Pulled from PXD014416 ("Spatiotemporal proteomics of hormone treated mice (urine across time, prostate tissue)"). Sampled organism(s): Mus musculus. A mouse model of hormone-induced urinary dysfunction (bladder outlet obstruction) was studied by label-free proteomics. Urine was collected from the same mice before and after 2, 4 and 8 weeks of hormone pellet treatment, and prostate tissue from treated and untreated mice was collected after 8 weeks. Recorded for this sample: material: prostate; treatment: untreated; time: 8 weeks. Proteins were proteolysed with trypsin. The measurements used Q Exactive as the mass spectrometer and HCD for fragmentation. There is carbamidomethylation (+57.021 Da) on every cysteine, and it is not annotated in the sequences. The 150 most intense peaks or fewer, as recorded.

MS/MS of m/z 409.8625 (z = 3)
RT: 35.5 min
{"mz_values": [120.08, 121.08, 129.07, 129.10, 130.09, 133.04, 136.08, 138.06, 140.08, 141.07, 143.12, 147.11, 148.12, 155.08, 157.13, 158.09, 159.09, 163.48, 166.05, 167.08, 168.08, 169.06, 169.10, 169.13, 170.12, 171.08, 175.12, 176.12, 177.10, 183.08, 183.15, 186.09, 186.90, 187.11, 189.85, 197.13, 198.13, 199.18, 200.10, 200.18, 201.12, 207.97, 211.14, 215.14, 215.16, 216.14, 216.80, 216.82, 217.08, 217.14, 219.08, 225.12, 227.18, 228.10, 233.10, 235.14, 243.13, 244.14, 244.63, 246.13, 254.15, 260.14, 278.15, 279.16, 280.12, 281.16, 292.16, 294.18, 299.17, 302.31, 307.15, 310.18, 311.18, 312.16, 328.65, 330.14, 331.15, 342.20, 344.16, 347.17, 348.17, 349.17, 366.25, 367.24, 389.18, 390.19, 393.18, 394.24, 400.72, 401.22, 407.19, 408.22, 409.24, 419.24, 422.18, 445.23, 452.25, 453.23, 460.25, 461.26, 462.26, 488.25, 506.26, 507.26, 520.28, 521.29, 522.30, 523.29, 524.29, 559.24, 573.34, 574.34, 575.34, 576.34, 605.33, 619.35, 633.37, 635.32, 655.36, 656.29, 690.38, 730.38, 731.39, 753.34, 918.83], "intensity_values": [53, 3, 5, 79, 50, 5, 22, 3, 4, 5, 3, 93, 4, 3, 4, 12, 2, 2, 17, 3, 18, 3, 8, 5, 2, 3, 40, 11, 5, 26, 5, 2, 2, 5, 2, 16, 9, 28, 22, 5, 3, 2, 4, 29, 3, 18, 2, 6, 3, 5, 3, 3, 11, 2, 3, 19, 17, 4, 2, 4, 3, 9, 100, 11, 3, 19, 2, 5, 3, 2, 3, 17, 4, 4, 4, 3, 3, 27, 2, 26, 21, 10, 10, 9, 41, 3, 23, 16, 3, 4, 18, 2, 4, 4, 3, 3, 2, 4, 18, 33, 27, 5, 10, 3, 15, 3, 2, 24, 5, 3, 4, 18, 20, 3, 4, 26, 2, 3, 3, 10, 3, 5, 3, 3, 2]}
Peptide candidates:
1. QAPDFYVEMK (99%)
Molecular formula: C56H82N12O17S; Mass error: +1.2 ppm; Matched intensity: 39%; Bond coverage: 5 of 9; Source protein: Ankyrin repeat domain-containing protein 13D (Ankrd13d, Q6PD24); Location: 117-126; Precursor neutral mass: 1226.566 Da; Order not fixed by the main ion series: Q1-A2, P3-Y6
Peak assignments: y2 (278.15) | y1 (147.11) | y1-H2O (129.10) | immonium F (120.08) | y1-NH3 (130.09) | y3-H2O (389.18) | b2-NH3 (183.08) | immonium Y (136.08) | b2 (200.10) | y3 (407.19) | y2 M+1 (279.16) | y4 (506.26) | y2-H2O (260.14) | y4-H2O (488.25) | y1 M+1 (148.12) | y3-H2O M+1 (390.19) | y4 M+1 (507.26) | immonium F M+1 (121.08) | y4-H2O^2+ (244.63)